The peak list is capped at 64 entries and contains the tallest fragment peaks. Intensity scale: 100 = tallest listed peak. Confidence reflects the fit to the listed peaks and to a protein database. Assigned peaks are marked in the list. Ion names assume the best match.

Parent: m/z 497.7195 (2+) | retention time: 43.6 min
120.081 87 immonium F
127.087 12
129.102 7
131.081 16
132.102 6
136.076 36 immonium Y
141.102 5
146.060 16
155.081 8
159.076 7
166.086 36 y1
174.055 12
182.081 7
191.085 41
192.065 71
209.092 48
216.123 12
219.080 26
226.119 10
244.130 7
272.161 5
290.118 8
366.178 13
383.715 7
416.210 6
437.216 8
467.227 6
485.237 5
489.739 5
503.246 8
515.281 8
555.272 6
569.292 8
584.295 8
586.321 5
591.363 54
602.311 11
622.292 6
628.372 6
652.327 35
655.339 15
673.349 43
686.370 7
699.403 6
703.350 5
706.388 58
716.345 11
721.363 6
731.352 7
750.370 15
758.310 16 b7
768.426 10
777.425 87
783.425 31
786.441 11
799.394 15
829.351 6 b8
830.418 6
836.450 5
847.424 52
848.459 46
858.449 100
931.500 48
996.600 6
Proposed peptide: YNDPPGNAF 45%
Probably co-isolated: M[+15.9949]AADGRLVF (2+, m/z 498.25): b2 = 219.080; b3 = 290.118; y5 = 591.363; y6 = 706.388; b7 = 731.352; y7 = 777.425; b8 = 830.418; y8 = 848.459

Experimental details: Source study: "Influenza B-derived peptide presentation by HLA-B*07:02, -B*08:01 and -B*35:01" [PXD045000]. The analysed material came from Homo sapiens. Sample conditions: strain: C1R.B*35:01; material: B-lymphoblastoid cells; genotype: transfected with HLA-B*35:01; treatment: uninfected; extract: HLA class I peptides immunopurified with W6/32 antibody; fraction: pool 2. The peptides were measured without protease digestion. The instrument in this experiment was Q Exactive.